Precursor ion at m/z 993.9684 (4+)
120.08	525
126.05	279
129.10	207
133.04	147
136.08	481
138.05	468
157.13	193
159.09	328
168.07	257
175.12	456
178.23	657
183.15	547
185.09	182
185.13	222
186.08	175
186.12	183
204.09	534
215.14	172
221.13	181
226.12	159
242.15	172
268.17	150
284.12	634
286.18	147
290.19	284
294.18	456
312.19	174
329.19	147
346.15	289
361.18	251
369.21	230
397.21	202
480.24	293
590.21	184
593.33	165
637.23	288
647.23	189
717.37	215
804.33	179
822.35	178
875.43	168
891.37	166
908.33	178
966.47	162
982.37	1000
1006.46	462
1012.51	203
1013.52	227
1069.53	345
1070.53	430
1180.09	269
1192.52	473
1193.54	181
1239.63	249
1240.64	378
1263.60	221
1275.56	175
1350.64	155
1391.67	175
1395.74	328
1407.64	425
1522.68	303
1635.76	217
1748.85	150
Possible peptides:
* (cam)-KC(cam)PDYTC(cam)PITFSSPADITILLDGSASVGSHNFDTTK, very low, 35%
* K(cam)C(cam)PDYTC(cam)PITFSSPADITILLDGSASVGSHNFDTTK, very low, 5%
Neutral mass: 3971.844 Da
Ions assigned under the best match: 120.08 -> immonium F; 129.10 -> y1-H2O; 133.04 -> immonium C(cam); 136.08 -> immonium Y; 186.12 -> b1; 284.12 -> internal PAD; 294.18 -> internal PIT-H2O; 312.19 -> internal PIT; 346.15 -> b2; 397.21 -> internal PADI; 637.23 -> internal PDYTC(cam); 804.33 -> b6-H2O; 822.35 -> b6; 982.37 -> b7; 1006.46 -> y9; 1180.09 -> y23++; 1192.52 -> b9; 1263.60 -> y12; 1275.56 -> b10-H2O; 1350.64 -> y13; 1407.64 -> y14; 1522.68 -> y15; 1635.76 -> y16; 1748.85 -> y17

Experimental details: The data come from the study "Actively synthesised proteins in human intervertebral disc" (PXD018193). This one is from Homo sapiens. Recorded for this sample: material: annulus fibrosus; treatment: ex vivo explant culture with heavy arginine and lysine in hypoxia (1% oxygen); time: 7 days; medium: arginine- and lysine-free alpha-MEM with 10% dialysed FBS, Arg6 and Lys4. The digest was prepared with trypsin. Mass spectrometer: Orbitrap Fusion Lumos. Fragmentation method: HCD.